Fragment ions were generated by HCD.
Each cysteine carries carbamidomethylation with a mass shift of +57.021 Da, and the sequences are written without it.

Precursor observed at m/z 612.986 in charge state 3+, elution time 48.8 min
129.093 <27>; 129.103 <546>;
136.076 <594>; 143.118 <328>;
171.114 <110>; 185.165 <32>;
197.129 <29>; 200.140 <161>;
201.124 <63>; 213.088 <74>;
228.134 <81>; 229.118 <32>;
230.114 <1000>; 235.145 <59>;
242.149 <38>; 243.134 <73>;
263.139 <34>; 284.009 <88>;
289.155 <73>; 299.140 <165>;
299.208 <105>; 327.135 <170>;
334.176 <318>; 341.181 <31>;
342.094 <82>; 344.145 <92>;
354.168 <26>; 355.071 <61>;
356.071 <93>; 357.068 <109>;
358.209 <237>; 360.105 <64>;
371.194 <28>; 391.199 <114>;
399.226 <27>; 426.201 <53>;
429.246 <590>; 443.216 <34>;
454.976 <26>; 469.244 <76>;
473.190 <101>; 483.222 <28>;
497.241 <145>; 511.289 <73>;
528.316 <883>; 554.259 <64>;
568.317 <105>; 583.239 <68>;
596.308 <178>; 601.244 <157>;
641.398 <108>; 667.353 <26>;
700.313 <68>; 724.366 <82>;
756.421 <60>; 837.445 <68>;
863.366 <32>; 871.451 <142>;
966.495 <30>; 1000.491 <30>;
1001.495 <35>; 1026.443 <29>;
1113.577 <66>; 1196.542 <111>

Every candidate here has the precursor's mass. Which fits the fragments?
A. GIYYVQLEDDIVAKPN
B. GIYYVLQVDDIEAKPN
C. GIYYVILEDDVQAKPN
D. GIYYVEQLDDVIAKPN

A

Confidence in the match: 99%
Assigned peaks:
imm Y: 136.076
a2: 143.118
b2: 171.114
int AK: 200.140
int DI-CO: 201.124
y2-NH3: 213.088
int VQ: 228.134
int DI: 229.118
y2: 230.114
int YV-CO: 235.145
int QL: 242.149
int LE: 243.134
int YV: 263.139
int YY-CO: 299.140
int VAK: 299.208
int YY: 327.135
b3: 334.176
y3-NH3: 341.181
int EDD-H2O: 342.094
int DDI: 344.145
y3: 358.209
int EDD: 360.105
int QLE: 371.194
int YVQ: 391.199
int DIVA: 399.226
int YYV: 426.201
y4: 429.246
int DDIV: 443.216
a4: 469.244
int LEDD: 473.190
b4: 497.241
y5-NH3: 511.289
y5: 528.316
int YYVQ: 554.259
a5: 568.317
b5: 596.308
y6: 641.398
b6: 724.366
y7: 756.421
b7: 837.445
y8: 871.451
b8: 966.495
y9: 1000.491
y9 13C: 1001.495
y10: 1113.577
b10: 1196.542